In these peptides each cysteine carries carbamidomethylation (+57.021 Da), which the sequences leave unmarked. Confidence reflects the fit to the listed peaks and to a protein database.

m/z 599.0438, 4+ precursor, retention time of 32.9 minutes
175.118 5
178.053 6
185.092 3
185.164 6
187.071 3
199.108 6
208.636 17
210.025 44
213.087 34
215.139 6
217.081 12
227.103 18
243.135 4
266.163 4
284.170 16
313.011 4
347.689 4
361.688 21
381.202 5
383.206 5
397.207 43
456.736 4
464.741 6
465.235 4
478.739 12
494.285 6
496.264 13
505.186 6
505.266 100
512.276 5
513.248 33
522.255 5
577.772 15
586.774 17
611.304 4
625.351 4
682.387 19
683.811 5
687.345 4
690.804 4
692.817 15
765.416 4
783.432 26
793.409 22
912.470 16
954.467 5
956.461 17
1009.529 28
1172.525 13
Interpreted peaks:
m/z 505.266: y9²⁺
m/z 397.207: b8²⁺
m/z 213.087: PD internal
m/z 513.248: b10-H2O²⁺
m/z 1009.529: y9
m/z 783.432: y7
m/z 793.409: b8
m/z 361.688: b7²⁺
m/z 682.387: y6
m/z 227.103: EP internal
m/z 586.774: b11²⁺
m/z 956.461: b9
m/z 912.470: y8
m/z 284.170: y2
m/z 692.817: b13²⁺
m/z 577.772: b11-H2O²⁺
m/z 496.264: y9-H2O²⁺
m/z 1172.525: b11
m/z 478.739: b9²⁺
m/z 217.081: SE internal
m/z 494.285: b4
m/z 199.108: EP-CO internal
m/z 215.139: IE-CO internal
m/z 381.202: b3
m/z 522.255: b10²⁺
m/z 683.811: b13-H2O²⁺
m/z 512.276: y4
m/z 456.736: y8²⁺
m/z 765.416: y7-H2O
m/z 243.135: IE internal
m/z 611.304: y11²⁺
m/z 185.092: PD-CO internal
First choice: RSHLGGNAYSEPDPETGIEVHK
Reliability: 0.99
Competing matches: none
Modified residues: none | Calculated mass: 2392.1408 Da | Cleavages seen: 13 of 21 | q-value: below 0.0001 | From protein: UDP-galactopyranose mutase (RAM_01135, A0A9R0NQG3) | Neutral mass: 2392.146 Da

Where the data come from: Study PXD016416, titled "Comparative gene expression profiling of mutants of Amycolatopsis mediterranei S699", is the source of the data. Organism of origin: Amycolatopsis mediterranei S699. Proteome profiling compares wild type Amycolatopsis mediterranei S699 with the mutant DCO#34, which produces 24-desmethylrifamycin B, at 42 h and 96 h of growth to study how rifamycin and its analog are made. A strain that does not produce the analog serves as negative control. Experimental condition: material: cells. The proteins were cleaved with trypsin. Spectra were acquired on Q Exactive.